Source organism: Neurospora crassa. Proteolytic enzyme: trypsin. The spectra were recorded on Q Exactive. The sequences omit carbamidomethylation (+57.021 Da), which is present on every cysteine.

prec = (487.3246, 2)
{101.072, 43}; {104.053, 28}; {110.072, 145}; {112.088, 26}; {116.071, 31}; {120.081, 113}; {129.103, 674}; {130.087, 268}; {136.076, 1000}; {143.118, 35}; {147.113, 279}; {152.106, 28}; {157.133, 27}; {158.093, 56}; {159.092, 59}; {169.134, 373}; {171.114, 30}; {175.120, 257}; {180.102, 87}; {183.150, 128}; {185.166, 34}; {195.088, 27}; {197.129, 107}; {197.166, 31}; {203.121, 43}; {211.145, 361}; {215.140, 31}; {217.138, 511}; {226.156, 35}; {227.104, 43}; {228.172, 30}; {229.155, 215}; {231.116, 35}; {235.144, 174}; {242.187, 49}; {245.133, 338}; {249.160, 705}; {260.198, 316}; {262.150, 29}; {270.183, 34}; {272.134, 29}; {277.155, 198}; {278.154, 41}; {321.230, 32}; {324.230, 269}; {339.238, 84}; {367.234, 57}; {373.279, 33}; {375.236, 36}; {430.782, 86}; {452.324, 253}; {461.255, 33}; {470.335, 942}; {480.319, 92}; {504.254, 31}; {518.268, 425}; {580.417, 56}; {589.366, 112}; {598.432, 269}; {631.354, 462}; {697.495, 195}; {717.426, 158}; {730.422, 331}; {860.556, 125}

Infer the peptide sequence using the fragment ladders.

Precursor record: m/z 487.3246 | charge 2+ | neutral mass 972.635 Da.

y-ion series, C-terminus onward, starting at 19.018 (water plus a proton):
y1 147.113: +128.095 = K
y2 260.198: +113.085 = L/I
y3 373.279: +113.081 = L/I
y4 470.335: +97.056 = P
y5 598.432: +128.097 = K
y6 697.495: +99.063 = V
y7 860.556: +163.061 = Y
From: last y ion; to: whole peptide (MH+); difference: 113.09 = L/I

The spectrum is assigned to IYVKPLLK, calculated mass 972.637 Da. Telling L from I takes more than these masses.

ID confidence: 99%
Annotated peaks: y1 = 147.113; y2 = 260.198; y3 = 373.279; y4 = 470.335; y5 = 598.432; y6 = 697.495; y7 = 860.556; y7(2+) = 430.782; b2 = 277.155; y1-H2O = 129.103; y1-NH3 = 130.087; y2-H2O = 242.187; y4-H2O = 452.324; a2 = 249.160; int(PLL) = 324.230; int(KPL) = 339.238; Y immonium = 136.076